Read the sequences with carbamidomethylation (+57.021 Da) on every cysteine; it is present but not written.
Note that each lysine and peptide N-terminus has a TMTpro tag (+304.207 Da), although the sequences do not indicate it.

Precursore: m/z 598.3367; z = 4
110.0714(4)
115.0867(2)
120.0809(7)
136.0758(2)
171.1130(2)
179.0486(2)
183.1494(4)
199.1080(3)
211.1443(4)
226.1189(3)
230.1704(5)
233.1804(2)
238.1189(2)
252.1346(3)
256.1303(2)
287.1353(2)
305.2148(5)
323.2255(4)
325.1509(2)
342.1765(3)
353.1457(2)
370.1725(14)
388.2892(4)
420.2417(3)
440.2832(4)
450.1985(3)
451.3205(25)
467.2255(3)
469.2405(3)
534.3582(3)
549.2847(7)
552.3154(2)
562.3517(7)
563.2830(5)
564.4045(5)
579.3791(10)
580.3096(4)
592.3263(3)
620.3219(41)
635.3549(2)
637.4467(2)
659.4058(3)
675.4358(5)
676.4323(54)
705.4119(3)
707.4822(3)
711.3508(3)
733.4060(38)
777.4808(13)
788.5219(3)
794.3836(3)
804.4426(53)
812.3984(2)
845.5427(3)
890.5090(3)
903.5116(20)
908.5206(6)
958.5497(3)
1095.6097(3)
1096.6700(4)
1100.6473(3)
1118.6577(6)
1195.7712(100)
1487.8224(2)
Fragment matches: 451.3205 -> y(1); 579.3791 -> y(2); 676.4323 -> y(3); 777.4808 -> y(4); 908.5206 -> y(5); 1118.6577 -> y(7); 1487.8224 -> y(11); 420.2417 -> b(1); 549.2847 -> b(2); 620.3219 -> b(3); 733.4060 -> b(4); 804.4426 -> b(5); 903.5116 -> b(6); 562.3517 -> y(2)-NH3; 659.4058 -> y(3)-NH3; 890.5090 -> y(5)-H2O; 1100.6473 -> y(7)-H2O; 592.3263 -> a(3); 705.4119 -> a(4); 171.1130 -> int AV; 183.1494 -> int PL-CO; 199.1080 -> int PT; 211.1443 -> int PL; 226.1189 -> int PQ; 238.1189 -> int PTG-H2O; 256.1303 -> int PTG; 370.1725 -> int PTGN; 467.2255 -> int PTGNP; 580.3096 -> int PTGNPL; 305.2148 -> intact tag
Best candidate: DEALAVPTGNPLMTPQK, almost certain
Mods: only the fixed ones
Formula: C93[13C]14H178N22[15N]4O32S
Source protein: Dedicator of cytokinesis 9 (Dock9, F1LSM8)
Location: 1195-1211
Order taken from the database: P7-N10, P11-L12

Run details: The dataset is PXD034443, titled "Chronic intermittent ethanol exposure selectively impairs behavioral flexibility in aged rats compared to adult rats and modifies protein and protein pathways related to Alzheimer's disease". The sample material stems from Rattus norvegicus. Sample details: material: hippocampus; time: young adult (8 weeks old at start); tmt mix: ethanol gavage and water gavage rats; fraction: 3. Digestion was done with trypsin. Recorded on Q Exactive HF.